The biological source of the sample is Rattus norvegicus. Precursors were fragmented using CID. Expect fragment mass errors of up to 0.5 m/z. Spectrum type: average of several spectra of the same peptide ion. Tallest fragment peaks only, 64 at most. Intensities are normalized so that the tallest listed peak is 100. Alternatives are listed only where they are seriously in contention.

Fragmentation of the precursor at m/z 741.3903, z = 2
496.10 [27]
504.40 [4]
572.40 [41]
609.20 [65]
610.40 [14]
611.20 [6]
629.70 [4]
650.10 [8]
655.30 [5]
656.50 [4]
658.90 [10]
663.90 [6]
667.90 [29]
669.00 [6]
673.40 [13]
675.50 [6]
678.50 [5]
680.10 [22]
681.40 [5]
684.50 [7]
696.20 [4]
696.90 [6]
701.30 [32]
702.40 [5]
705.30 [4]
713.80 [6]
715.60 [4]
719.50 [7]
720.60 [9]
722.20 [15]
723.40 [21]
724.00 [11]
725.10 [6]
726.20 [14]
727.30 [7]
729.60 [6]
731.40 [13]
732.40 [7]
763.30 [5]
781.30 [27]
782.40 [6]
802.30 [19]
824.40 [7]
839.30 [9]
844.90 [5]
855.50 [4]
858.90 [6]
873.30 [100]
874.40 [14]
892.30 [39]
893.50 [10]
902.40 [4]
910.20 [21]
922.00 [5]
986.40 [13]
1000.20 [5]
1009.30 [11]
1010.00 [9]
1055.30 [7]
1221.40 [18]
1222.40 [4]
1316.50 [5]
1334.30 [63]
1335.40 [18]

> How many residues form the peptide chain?
Its length is 14 residues.

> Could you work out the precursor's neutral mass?
1480.766 Da [(m/z − 1.00728) × 2].

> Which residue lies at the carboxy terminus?
Glutamate [E].

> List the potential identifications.
Q[Gln->pyro-Glu]LSALIATEPVDIE
Reliability: 99%
Runners-up: nothing close

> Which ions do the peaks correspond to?
m/z 496.10: b5
m/z 572.40: y5
m/z 609.20: b6
m/z 680.10: b7
m/z 701.30: y6
m/z 702.40: y6 isotope
m/z 763.30: b8-H2O
m/z 781.30: b8
m/z 782.40: b8 isotope
m/z 802.30: y7
m/z 873.30: y8
m/z 874.40: y8 isotope
m/z 892.30: b9-H2O
m/z 910.20: b9
m/z 986.40: y9
m/z 1221.40: b12
m/z 1222.40: b12 isotope
m/z 1316.50: b13-H2O
m/z 1334.30: b13
m/z 1335.40: b13 isotope

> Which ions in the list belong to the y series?
y5, y6, y7, y8 and y9.

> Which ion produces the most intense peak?
m/z: 873.30 | Ion: y8 | Description: the last 8 residues (ATEPVDIE), charge 1+